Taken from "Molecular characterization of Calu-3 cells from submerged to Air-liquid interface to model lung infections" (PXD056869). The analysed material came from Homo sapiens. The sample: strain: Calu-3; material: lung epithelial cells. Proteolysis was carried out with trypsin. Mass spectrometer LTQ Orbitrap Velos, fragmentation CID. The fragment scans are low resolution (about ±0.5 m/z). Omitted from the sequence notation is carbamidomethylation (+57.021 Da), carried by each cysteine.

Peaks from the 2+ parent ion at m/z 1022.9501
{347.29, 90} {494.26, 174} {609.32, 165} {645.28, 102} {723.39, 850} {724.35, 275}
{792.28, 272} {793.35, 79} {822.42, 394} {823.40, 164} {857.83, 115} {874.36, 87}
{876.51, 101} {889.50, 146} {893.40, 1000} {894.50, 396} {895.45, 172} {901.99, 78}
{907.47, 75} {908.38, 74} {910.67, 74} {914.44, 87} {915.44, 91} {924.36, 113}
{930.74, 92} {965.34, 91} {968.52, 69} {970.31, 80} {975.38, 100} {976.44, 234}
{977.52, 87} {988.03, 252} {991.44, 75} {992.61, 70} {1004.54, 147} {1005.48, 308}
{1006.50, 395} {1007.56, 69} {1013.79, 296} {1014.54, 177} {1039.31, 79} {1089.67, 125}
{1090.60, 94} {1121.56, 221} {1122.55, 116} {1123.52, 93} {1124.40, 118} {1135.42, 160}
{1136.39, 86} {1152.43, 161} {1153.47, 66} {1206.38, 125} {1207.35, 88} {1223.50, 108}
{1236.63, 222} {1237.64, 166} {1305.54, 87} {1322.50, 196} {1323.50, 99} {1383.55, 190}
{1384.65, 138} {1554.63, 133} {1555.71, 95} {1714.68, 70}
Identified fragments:
* 347.29 = y3
* 494.26 = y4
* 609.32 = y5
* 723.39 = y6
* 822.42 = y7
* 893.40 = y8
* 1006.50 = y9
* 1121.56 = y10
* 1236.63 = y11
* 1383.55 = y12
* 1554.63 = y14
* 1714.68 = y15
* 857.83 = y15^2
* 914.44 = y16^2
* 924.36 = b8
* 1039.31 = b9
* 1152.43 = b10
* 1223.50 = b11
* 1322.50 = b12
* 645.28 = b6-NH3
* 792.28 = b7-NH3
* 907.47 = b8-NH3
* 1135.42 = b10-NH3
* 1206.38 = b11-NH3
* 1305.54 = b12-NH3
* 1124.40 = a10
* 1013.79 = parent-H2O^2
* 724.35 = y6 13C
* 793.35 = b7-NH3 13C
* 823.40 = y7 13C
* 894.50 = y8 13C
* 1007.56 = y9 13C
* 1122.55 = y10 13C
* 1136.39 = b10-NH3 13C
* 1153.47 = b10 13C
* 1207.35 = b11-NH3 13C
* 1237.64 = y11 13C
* 1323.50 = b12 13C
* 1384.65 = y12 13C
* 1555.71 = y14 13C
Candidate: CGLCGNFDDIAVNDFATR, 0.99
Modifications: only the fixed ones | Error: +3.8 ppm | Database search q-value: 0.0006 | Protein: Mucin-5AC (MUC5AC, P98088) | Precursor neutral mass: 2043.886 Da | Termini: one end was not made by the enzyme